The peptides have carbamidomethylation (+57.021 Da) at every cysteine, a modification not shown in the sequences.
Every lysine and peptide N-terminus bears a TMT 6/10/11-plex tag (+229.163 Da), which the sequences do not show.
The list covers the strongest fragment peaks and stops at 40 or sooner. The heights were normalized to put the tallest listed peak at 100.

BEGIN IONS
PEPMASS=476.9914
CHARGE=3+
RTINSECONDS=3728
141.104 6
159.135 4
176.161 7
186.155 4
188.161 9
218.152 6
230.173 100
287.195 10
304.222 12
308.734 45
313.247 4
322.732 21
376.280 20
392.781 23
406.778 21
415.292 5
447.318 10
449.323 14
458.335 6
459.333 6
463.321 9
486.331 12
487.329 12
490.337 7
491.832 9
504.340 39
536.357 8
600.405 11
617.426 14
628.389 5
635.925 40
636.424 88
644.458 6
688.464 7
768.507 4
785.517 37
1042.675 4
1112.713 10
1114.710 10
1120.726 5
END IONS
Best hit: GKPALGAK (99%)
Modified residues: only the fixed ones; Calculated monoisotopic mass: 1427.9433 Da; Mass error: +6.4 ppm; Explained intensity: 49%; Species: Desulfitobacterium hafniense
Marked peaks:
y1	376.280
y2	447.318
y3	504.340
y4	617.426
y5	688.464
y6	785.517
b1	287.195
b2	644.458
b2++	322.732
b4++	406.778
b5++	463.321
b6++	491.832
y3-H2O	486.331
y4-NH3	600.405
intact tag	230.173

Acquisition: Sample: Desulfitobacterium hafniense DCB-2. Sample conditions: strain: DCB-2; material: cells; extract: OFF-Gel peptide fraction; fraction: 12. The digestion used trypsin. These are HCD spectra acquired on Orbitrap Fusion Lumos.